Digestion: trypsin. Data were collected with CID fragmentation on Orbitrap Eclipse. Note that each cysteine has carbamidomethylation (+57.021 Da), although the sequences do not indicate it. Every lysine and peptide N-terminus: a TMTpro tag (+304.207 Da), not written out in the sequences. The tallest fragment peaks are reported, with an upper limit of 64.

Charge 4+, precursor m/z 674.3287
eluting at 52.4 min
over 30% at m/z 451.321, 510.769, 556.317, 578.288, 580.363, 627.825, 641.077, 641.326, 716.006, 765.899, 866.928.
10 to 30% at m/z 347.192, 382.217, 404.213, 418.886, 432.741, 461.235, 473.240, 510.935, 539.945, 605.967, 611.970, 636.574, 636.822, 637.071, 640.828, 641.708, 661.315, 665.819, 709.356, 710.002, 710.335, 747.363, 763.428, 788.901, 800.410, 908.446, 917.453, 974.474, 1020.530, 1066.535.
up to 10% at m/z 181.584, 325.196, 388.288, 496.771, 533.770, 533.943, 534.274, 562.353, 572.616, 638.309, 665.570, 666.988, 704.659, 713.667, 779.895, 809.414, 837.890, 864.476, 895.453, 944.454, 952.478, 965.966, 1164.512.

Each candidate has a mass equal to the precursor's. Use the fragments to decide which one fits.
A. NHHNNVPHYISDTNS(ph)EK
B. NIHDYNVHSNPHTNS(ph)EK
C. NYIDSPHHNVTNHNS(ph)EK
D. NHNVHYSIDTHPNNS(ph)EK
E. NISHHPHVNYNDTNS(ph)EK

NHHNNVPHYISDTNS(ph)EK, candidate A. b and y ions matched to peaks: 26 for A, 8 for B, 6 for C, 8 for D and 10 for E.

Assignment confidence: secure, 99%
Matched peaks: y1 451.321, y2 580.363, y3 747.363, y7 1164.512, y11^2 837.890, y13^2 944.454, y15^3 713.667, b2 556.317, b3^2 347.192, b4^2 404.213, b5^2 461.235, b6 1020.530, b6^2 510.769, b8^2 627.825, b8^3 418.886, b9^2 709.356, b9^3 473.240, b10^2 765.899, b10^3 510.935, b11^2 809.414, b11^3 539.945, b12^2 866.928, b12^3 578.288, b13^2 917.453, b13^3 611.970, b14^2 974.474, y2-H2O 562.353, y3-H3PO4^2 325.196, y4-H3PO4 763.428, y4-H3PO4^2 382.217, y5-H3PO4 864.476, y5-H3PO4^2 432.741, y7-H3PO4 1066.535, y7-H3PO4^2 533.770, y11-H3PO4^2 788.901, y13-H3PO4^2 895.453, y14-H3PO4^2 952.478, b11-H2O^2 800.410, b13-H2O^2 908.446, b14-NH3^2 965.966, y7-H3PO4^2 isotope 534.274